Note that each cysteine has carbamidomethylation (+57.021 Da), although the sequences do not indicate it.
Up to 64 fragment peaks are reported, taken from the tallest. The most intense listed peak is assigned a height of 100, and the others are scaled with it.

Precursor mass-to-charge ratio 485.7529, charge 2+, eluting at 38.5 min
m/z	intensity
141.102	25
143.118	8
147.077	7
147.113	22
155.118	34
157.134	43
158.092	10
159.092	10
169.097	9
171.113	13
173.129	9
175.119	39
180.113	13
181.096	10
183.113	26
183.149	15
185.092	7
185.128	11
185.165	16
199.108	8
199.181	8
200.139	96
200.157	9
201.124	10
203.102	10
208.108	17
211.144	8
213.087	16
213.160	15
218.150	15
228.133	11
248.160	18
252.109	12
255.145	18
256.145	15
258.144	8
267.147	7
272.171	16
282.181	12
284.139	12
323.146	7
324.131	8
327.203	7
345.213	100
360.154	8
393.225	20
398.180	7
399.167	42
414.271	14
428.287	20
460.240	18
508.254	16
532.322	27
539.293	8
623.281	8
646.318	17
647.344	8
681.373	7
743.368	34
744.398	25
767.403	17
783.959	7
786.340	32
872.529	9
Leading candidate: NIPWDPTK
Match confidence: 99%
Other candidates: none close
Modified residues: none | Monoisotopic mass: 969.4920 Da | Precursor error: -0.8 ppm | Matched intensity: 33% | Bonds covered: 6 of 7 | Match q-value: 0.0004 | Source protein: Large ribosomal subunit protein mL38 (MMYC01_200680, A0A175WDH3) | Location: 308-315 | Species: Madurella mycetomatis | Observed mass: 969.491 Da | Termini: one end was not made by the enzyme
Peak annotations: 345.213 is y3, 200.139 is a2, 399.167 is int PWD, 743.368 is y6, 147.113 is y1, 460.240 is y4, 248.160 is y2, 646.318 is y5, 228.133 is b2, 159.092 is imm W, 327.203 is y3-H2O

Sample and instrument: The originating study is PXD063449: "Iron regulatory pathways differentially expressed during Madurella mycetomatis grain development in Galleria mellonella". This sample is of Madurella mycetomatis origin. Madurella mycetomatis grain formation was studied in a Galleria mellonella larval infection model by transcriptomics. The digesting enzyme was trypsin. Instrument: Q Exactive; fragmentation: HCD.